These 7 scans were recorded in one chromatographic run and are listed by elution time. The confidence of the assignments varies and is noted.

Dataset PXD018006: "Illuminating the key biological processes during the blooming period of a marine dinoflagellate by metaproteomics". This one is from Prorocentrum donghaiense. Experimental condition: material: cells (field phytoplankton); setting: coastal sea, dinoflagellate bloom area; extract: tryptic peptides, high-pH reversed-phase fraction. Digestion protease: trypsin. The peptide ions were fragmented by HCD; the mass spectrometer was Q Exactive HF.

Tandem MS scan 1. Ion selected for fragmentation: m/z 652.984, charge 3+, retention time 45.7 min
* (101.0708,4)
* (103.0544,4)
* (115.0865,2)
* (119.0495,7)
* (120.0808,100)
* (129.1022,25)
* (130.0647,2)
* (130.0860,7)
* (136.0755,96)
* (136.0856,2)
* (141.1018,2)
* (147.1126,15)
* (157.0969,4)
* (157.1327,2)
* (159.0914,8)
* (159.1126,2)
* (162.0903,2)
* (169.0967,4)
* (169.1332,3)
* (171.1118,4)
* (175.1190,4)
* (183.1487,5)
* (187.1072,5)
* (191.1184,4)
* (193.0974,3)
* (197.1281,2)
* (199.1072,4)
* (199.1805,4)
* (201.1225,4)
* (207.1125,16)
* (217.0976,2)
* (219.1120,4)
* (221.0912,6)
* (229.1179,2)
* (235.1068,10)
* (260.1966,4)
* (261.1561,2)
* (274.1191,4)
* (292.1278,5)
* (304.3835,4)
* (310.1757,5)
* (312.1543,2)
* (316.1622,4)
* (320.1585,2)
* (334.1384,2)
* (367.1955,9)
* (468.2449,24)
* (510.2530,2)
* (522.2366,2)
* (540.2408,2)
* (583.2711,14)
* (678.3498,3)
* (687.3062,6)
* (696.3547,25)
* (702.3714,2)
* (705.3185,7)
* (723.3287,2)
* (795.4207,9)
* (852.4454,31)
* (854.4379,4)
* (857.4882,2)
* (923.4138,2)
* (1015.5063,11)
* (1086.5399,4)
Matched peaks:
147.1126 → y1
310.1757 → y2
367.1955 → y3
468.2449 → y4
583.2711 → y5
696.3547 → y6
795.4207 → y7
852.4454 → y8
1015.5063 → y9
1086.5399 → y10
235.1068 → b2
723.3287 → b8
129.1022 → y1-H2O
130.0860 → y1-NH3
678.3498 → y6-H2O
217.0976 → b2-H2O
316.1622 → b3-H2O
705.3185 → b8-H2O
207.1125 → a2
157.0969 → internal VG
159.1126 → internal SV-CO
169.0967 → internal SV-H2O
187.1072 → internal SV
191.1184 → internal FA-CO
193.0974 → internal YG-CO
201.1225 → internal LD-CO
219.1120 → internal FA
221.0912 → internal YG
229.1179 → internal LD
292.1278 → internal AYG
320.1585 → internal TFA
120.0808 → Imm-F
136.0755 → Imm-Y
Proposed peptides:
1) FSVGSGSTFAYGVLDTGYK isolated at M+1, very high, 99%
Formula: C90H130N20O29; Backbone bonds with an ion: 12 of 18

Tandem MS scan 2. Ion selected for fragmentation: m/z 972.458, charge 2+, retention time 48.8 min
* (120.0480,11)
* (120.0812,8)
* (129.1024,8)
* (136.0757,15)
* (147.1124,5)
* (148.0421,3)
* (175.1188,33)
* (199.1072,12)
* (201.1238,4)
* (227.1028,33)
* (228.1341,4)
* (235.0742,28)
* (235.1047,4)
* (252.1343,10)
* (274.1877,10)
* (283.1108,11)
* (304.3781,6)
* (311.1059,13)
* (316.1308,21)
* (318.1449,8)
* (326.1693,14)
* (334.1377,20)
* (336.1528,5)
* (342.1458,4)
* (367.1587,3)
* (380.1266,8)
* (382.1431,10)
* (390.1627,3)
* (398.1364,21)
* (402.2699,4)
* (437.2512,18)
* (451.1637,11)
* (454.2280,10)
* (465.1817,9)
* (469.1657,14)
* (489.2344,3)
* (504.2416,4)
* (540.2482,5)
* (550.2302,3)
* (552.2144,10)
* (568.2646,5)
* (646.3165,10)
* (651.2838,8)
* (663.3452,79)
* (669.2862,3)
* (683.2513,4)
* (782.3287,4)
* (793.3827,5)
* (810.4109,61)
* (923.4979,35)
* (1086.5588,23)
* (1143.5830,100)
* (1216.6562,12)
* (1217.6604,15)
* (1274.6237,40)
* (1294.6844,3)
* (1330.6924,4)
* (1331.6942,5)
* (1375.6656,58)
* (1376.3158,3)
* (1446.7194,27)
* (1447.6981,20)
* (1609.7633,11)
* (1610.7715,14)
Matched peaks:
175.1188 → y1
274.1877 → y2
437.2512 → y3
663.3452 → y5
810.4109 → y6
923.4979 → y7
1086.5588 → y8
1143.5830 → y9
1274.6237 → y10
1375.6656 → y11
1446.7194 → y12
1609.7633 → y13
334.1377 → b3
669.2862 → b6
646.3165 → y5-NH3
793.3827 → y6-NH3
316.1308 → b3-H2O
504.2416 → b5-CH4SO
550.2302 → b5-H2O
651.2838 → b6-H2O
782.3287 → b7-H2O
199.1072 → internal PE-CO
227.1028 → internal PE
235.0742 → internal SM[+15.9949]
283.1108 → internal M[+15.9949]Y-CO
311.1059 → internal M[+15.9949]Y
318.1449 → internal YAT-H2O
336.1528 → internal YAT
380.1266 → internal SM[+15.9949]Y-H2O
382.1431 → internal M[+15.9949]YA
390.1627 → internal PEY
398.1364 → internal SM[+15.9949]Y
489.2344 → internal PEYV
120.0812 → Imm-F
136.0757 → Imm-Y
1610.7715 → y13 isotope
Proposed peptides:
1) VSM[+15.9949]YATMGYIFPEYVR isolated at M+1, very high, 99%
Formula: C90H131N19O25S2; Backbone bonds with an ion: 12 of 15

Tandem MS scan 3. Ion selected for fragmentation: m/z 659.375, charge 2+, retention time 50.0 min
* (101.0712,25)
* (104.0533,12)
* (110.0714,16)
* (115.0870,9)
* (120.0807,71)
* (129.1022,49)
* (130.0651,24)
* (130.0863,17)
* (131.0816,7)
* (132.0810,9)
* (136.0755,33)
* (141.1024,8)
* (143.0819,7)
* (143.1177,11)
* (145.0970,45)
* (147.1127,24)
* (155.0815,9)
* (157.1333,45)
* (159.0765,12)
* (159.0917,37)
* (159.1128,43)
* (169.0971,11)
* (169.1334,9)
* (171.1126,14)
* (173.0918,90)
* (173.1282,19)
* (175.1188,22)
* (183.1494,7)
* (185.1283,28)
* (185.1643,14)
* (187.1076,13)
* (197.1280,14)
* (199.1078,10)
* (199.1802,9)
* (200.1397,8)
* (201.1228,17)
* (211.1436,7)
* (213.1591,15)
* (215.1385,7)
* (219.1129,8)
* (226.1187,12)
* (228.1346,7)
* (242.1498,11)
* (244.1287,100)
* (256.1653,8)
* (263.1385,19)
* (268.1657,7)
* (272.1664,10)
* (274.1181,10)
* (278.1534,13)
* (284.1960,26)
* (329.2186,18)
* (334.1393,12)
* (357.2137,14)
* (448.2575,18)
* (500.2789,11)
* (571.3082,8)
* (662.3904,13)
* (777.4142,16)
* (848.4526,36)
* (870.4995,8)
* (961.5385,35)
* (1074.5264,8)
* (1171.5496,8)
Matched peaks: -
Proposed peptides: none found

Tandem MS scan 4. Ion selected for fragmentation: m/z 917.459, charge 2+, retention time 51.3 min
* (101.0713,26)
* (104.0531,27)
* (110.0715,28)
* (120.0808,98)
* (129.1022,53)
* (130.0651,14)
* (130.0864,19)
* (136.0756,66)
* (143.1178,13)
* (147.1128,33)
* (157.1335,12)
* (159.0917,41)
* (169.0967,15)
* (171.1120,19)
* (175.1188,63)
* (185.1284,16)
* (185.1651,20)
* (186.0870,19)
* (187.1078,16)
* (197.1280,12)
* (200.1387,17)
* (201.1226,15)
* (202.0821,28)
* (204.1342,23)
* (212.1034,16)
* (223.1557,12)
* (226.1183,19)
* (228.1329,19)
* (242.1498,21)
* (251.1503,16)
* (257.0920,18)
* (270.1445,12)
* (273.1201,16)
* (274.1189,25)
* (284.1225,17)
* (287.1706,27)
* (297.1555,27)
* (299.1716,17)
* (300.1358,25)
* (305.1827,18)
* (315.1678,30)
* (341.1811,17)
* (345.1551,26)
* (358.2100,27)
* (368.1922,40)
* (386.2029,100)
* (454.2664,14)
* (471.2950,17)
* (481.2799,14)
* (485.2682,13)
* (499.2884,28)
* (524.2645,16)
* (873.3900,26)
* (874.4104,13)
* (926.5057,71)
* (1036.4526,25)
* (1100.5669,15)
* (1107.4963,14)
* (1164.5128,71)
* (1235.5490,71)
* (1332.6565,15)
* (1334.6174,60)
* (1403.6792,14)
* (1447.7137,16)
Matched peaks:
175.1188 → y1
524.2645 → y4
873.3900 → y7
1036.4526 → y8
1107.4963 → y9
1164.5128 → y10
1235.5490 → y11
1334.6174 → y12
1447.7137 → y13
202.0821 → b3
315.1678 → b4
386.2029 → b5
499.2884 → b6
297.1555 → b4-H2O
368.1922 → b5-H2O
481.2799 → b6-H2O
287.1706 → a4
358.2100 → a5
471.2950 → a6
143.1178 → internal GL-CO
157.1335 → internal LA-CO
171.1120 → internal GL
185.1284 → internal LA
228.1329 → internal GGL
242.1498 → internal GLA
299.1716 → internal GGLA
104.0531 → Imm-M
120.0808 → Imm-F
136.0756 → Imm-Y
Proposed peptides:
1) SGGLAIVAGAYGYEFAMR isolated at M+1, very high, 99%
Formula: C83H125N21O24S; Backbone bonds with an ion: 11 of 17

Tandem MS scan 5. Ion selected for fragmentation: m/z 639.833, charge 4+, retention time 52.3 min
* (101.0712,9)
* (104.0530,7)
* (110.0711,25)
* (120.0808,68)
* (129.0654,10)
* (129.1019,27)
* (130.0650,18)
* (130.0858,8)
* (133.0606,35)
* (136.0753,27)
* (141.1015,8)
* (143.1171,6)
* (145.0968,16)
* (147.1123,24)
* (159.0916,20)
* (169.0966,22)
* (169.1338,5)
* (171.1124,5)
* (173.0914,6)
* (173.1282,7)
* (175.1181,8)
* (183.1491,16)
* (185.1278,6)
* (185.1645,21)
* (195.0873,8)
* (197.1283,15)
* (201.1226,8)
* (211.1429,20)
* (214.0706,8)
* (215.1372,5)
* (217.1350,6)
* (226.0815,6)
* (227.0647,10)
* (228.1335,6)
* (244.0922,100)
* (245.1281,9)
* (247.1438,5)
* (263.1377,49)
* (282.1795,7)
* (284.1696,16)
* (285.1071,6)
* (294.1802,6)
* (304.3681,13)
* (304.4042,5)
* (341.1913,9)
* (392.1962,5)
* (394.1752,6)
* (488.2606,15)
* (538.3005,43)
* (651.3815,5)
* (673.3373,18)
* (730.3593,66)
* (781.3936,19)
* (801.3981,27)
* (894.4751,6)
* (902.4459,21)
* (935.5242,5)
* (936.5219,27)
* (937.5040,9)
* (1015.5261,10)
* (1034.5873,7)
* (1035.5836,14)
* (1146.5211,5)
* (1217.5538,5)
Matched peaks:
147.1123 → y1
284.1696 → y2
341.1913 → y3
488.2606 → y4
673.3373 → y7
730.3593 → y8
801.3981 → y9
902.4459 → y10
1015.5261 → y11
211.1429 → b2
282.1795 → b3
129.1019 → y1-H2O
130.0858 → y1-NH3
183.1491 → a2
110.0711 → Imm-H
120.0808 → Imm-F
Proposed peptides:
1) LPAFFEN[+0.9840]LGHSNVILTAGGGAFGHK isolated at M+1, low, 45%
2) LPAFFENLGHSN[+0.9840]VILTAGGGAFGHK isolated at M+1, low, 40%
3) LPAFFENLGHSNVILTAGGGAFGHK isolated at M+2, very low, 5%
Deamidation and a 13C precursor both add about 1 Da.

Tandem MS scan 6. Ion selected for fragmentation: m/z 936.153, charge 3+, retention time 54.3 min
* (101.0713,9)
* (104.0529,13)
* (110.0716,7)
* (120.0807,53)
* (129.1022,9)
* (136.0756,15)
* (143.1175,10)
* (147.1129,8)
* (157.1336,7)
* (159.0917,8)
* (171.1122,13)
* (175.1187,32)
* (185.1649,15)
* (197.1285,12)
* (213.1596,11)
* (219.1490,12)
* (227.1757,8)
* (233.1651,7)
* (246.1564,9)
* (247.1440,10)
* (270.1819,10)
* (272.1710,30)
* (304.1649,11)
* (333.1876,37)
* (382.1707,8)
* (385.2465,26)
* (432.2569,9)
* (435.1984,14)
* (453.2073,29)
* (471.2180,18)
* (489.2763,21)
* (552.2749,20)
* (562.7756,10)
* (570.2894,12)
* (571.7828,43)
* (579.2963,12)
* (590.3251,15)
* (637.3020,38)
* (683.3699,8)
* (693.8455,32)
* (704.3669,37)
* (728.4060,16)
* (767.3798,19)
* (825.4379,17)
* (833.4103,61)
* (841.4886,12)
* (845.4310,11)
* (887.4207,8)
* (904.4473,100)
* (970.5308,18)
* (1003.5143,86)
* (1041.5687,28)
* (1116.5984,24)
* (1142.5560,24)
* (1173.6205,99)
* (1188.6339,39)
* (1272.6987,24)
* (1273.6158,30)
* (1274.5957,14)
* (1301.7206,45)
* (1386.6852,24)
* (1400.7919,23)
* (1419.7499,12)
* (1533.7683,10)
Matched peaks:
175.1187 → y1
246.1564 → y2
333.1876 → y3
432.2569 → y4
489.2763 → y5
590.3251 → y6
704.3669 → y7
833.4103 → y8
904.4473 → y9
1003.5143 → y10
1116.5984 → y11
1173.6205 → y12
1272.6987 → y13
1419.7499 → y14
579.2963 → b5
825.4379 → b7
1142.5560 → b10
571.7828 → b10^2+
637.3020 → b11^2+
1386.6852 → b12
693.8455 → b12^2+
767.3798 → b13^2+
845.4310 → b15^2+
887.4207 → y9-NH3
562.7756 → b10-H2O^2+
143.1175 → internal LG-CO
171.1122 → internal LG
185.1649 → internal IV-CO
213.1596 → internal IV
219.1490 → internal FV-CO
247.1440 → internal FV
270.1819 → internal VGI
304.1649 → internal FVG
104.0529 → Imm-M
110.0716 → Imm-H
120.0807 → Imm-F
Proposed peptides:
1) RLGHDFVSTEMLFVGIVAENTGVSAR isolated at M+1, very high, 99%
Formula: C123H197N35O38S; Backbone bonds with an ion: 18 of 25

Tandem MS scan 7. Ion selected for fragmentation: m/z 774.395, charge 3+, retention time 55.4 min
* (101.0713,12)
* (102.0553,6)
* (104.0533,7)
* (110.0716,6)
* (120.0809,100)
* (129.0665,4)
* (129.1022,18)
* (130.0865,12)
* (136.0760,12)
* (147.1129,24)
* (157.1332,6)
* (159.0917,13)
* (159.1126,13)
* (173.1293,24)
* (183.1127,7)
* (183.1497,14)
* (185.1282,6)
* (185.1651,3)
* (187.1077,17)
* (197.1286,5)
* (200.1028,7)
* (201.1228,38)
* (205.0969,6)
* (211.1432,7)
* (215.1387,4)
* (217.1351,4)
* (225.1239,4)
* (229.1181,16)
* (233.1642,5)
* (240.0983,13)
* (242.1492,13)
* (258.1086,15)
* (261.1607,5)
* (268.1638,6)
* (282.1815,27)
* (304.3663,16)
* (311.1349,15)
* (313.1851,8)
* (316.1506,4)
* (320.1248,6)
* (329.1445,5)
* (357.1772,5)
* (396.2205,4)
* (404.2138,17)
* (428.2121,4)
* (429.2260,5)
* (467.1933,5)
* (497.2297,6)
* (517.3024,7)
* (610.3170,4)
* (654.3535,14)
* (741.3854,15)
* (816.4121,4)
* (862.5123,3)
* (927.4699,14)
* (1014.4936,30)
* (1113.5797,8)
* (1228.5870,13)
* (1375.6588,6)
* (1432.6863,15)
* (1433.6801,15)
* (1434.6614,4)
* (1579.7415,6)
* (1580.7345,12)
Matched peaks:
147.1129 → y1
404.2138 → y4
517.3024 → y5
654.3535 → y6
741.3854 → y7
927.4699 → y8
1014.4936 → y9
1113.5797 → y10
1228.5870 → y11
1375.6588 → y12
1432.6863 → y13
1579.7415 → y14
201.1228 → b2
429.2260 → b4
129.1022 → y1-H2O
130.0865 → y1-NH3
183.1127 → b2-H2O
282.1815 → b3-H2O
610.3170 → b6-H2O
173.1293 → a2
129.0665 → internal GA
157.1332 → internal AL-CO
159.1126 → internal SV-CO
185.1282 → internal AL
187.1077 → internal SV
200.1028 → internal QA
205.0969 → internal FG
229.1181 → internal VE
233.1642 → internal LF-CO
240.0983 → internal EQ-H2O
242.1492 → internal LGA
258.1086 → internal EQ
261.1607 → internal LF
311.1349 → internal EQA-H2O
313.1851 → internal QAL
316.1506 → internal SVE
320.1248 → internal GFD
329.1445 → internal EQA
357.1772 → internal VEQ
428.2121 → internal VEQA
467.1933 → internal FGFD
101.0713 → Imm-Q
102.0553 → Imm-E
110.0716 → Imm-H
120.0809 → Imm-F
159.0917 → Imm-W
1433.6801 → y13 isotope
1580.7345 → y14 isotope
Proposed peptides:
1) ISVEQALFGFDVSWSHLGAEK isolated at M+1, very high, 99%
Formula: C107H158N26O32; Backbone bonds with an ion: 14 of 20